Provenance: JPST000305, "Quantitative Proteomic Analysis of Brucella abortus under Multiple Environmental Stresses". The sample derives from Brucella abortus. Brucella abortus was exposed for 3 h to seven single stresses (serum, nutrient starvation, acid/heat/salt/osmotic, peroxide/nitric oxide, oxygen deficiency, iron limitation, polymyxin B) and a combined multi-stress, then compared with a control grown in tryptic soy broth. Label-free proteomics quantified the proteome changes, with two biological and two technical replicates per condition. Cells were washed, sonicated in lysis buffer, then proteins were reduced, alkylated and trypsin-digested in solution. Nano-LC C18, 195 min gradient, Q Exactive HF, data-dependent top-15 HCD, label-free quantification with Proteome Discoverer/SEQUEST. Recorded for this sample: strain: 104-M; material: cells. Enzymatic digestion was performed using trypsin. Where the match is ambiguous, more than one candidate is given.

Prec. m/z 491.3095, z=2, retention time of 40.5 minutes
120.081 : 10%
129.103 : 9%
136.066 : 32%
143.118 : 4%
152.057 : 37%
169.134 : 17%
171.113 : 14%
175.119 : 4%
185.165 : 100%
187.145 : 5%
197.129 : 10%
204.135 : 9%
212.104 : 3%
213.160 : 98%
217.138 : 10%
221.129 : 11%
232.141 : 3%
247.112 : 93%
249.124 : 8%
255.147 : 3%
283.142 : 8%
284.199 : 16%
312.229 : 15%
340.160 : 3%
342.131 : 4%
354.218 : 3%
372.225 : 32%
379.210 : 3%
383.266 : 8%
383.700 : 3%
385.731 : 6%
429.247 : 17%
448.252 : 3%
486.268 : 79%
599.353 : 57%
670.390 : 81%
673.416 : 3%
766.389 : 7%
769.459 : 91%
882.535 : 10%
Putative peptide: VLVALGGPAGK
Chance of being right: 0.99
Modified residues: none
Monoisotopic mass: 980.6019 Da
Cleavages seen: 8 of 10
Organism: Brucella abortus
Precursor neutral mass: 980.604 Da
Order not fixed by the main ion series: P8-A9, G10-K11
Ion assignments:
129.103 y1-H2O
143.118 int. VA-CO
171.113 int. VA
185.165 a2
204.135 y2
212.104 int. GGP
213.160 b2
283.142 int. GGPA
284.199 int. LVA
312.229 b3
372.225 y4
383.266 b4
429.247 y5
486.268 y6
599.353 y7
670.390 y8
769.459 y9
882.535 y10